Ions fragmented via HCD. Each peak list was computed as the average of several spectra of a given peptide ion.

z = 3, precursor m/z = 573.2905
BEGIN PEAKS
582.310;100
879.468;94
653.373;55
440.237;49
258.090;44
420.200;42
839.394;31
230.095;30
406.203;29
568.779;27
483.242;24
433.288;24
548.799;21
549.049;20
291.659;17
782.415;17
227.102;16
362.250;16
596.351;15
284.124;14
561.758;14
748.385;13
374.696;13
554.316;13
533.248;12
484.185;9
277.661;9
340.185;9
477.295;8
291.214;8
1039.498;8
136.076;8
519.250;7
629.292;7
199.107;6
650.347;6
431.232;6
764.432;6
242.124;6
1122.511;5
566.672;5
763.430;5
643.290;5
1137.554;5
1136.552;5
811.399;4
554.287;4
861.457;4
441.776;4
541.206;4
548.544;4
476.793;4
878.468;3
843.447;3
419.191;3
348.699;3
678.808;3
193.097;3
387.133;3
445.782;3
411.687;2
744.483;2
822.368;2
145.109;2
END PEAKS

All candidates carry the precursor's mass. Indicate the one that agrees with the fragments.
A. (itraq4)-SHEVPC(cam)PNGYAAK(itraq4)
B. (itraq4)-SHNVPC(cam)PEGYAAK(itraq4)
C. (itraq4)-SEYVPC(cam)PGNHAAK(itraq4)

Best fit: B
The matched b and y ions number 10 for A, 23 for B and 5 for C.

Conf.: 99%
Fragment ions: 136.076 (imm(Y)); 145.109 (cleaved tag); 199.107 (int. PE-CO); 227.102 (int. PE); 230.095 (int. PC(cam)-CO); 242.124 (b(3)++); 258.090 (int. PC(cam)); 284.124 (int. PEG); 291.214 (y(1)); 291.659 (b(4)++); 340.185 (b(5)++); 362.250 (y(2)); 387.133 (int. C(cam)PE); 411.687 (b(6)-NH3++); 420.200 (b(6)++); 431.232 (y(7)-H2O++); 433.288 (y(3)); 440.237 (y(7)++); 483.242 (b(3)); 484.185 (int. PC(cam)PE); 533.248 (b(8)++); 541.206 (int. PC(cam)PEG); 554.316 (a(4)); 561.758 (b(9)++); 568.779 (y(9)++); 582.310 (b(4)); 596.351 (y(4)); 643.290 (b(10)++); 653.373 (y(5)); 678.808 (b(11)++); 782.415 (y(6)); 811.399 (a(6)); 822.368 (b(6)-NH3); 839.394 (b(6)); 861.457 (y(7)-H2O); 879.468 (y(7)); 1039.498 (y(8)); 1122.511 (b(9)); 1136.552 (y(9)); 1137.554 (y(9) isotope)